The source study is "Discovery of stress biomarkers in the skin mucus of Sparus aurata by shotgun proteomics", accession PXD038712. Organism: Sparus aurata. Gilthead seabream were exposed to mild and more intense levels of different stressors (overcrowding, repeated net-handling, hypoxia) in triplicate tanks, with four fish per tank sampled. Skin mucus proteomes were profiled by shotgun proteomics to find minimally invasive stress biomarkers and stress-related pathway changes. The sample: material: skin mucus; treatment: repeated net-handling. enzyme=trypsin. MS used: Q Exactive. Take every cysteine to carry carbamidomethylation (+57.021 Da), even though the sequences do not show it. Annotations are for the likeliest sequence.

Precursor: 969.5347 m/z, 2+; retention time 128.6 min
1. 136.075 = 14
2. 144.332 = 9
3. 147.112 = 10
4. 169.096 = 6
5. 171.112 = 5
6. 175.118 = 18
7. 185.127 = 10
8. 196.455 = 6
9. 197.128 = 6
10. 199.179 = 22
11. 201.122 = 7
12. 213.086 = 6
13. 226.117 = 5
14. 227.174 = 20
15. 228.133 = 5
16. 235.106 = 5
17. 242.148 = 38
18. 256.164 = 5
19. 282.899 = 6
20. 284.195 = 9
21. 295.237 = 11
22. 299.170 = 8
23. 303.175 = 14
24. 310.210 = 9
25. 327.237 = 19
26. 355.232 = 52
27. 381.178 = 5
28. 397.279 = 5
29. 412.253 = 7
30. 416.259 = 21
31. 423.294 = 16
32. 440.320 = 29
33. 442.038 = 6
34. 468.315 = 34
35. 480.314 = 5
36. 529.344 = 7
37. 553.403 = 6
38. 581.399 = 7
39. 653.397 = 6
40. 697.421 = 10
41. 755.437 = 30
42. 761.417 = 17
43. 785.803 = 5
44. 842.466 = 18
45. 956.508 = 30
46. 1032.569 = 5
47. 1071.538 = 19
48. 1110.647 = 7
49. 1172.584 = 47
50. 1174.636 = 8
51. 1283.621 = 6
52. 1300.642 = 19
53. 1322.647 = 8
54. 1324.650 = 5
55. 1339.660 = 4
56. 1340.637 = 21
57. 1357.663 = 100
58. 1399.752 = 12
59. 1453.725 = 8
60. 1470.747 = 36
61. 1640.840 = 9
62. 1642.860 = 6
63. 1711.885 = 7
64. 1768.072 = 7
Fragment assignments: 175.12 is y1 +R; 303.18 is y2 +Q; 416.26 is y3 +I; 529.34 is y4 +I; 755.44 is y6 +PE; 842.47 is y7 +S; 956.51 is y8 +N; 1071.54 is y9 +D; 1172.58 is y10 +T; 1300.64 is y11 +Q; 1357.66 is y12 +G; 1470.75 is y13 +L; 1640.84 is y15 +GL; 1711.89 is y16 +A; 227.17 is b2 +LL; 355.23 is b4 +AG; 468.32 is b5 +L; 581.40 is b6 +L; 1283.62 is y11-NH3; 1339.66 is y12-H2O; 1340.64 is y12-NH3; 1453.73 is y13-NH3; 199.18 is a2; 327.24 is a4; 440.32 is a5; 553.40 is a6; 171.11 is internal GL; 185.13 is internal LA; 242.15 is internal IQ; 284.20 is internal GLL; 299.17 is internal LGQ; 412.25 is internal LLGQ
Match: LLAGLLGQTDNSPEIIQR
Confidence: tentative
Next best: LLAGLLGQTDNSPELIQR, tentative
Neutral mass: 1937.055 Da